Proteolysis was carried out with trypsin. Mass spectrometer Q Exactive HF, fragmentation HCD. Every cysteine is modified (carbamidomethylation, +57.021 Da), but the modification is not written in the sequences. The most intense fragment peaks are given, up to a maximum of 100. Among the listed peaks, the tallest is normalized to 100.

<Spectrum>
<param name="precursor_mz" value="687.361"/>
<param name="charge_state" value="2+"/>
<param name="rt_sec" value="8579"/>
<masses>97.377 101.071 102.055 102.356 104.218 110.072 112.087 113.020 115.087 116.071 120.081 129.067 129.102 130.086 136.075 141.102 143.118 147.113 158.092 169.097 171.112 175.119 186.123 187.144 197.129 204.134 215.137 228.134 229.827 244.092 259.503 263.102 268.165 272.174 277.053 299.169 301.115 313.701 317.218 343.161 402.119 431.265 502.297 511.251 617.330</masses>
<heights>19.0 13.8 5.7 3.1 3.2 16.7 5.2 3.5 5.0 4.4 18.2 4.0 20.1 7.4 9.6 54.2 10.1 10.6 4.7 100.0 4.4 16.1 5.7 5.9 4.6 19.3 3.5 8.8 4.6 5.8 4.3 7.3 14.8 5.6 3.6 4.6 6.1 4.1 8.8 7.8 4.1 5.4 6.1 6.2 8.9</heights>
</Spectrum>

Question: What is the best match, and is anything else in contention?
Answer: PAVQDFVDANLGK (confidence 99%)

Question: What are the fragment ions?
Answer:
* 169.097 = b2
* 141.102 = a2
* 129.102 = y1-H2O
* 204.134 = y2
* 120.081 = imm F
* 268.165 = b3
* 101.071 = imm Q
* 147.113 = y1
* 143.118 = internal AV-CO
* 617.330 = y6
* 228.134 = internal VQ
* 317.218 = y3
* 343.161 = internal VQD
* 130.086 = y1-NH3
* 263.102 = internal DF
* 511.251 = b5
* 301.115 = internal DAN
* 502.297 = y5
* 244.092 = internal QD
* 186.123 = y2-H2O
* 431.265 = y4
* 299.169 = internal AVQ
* 171.112 = internal AV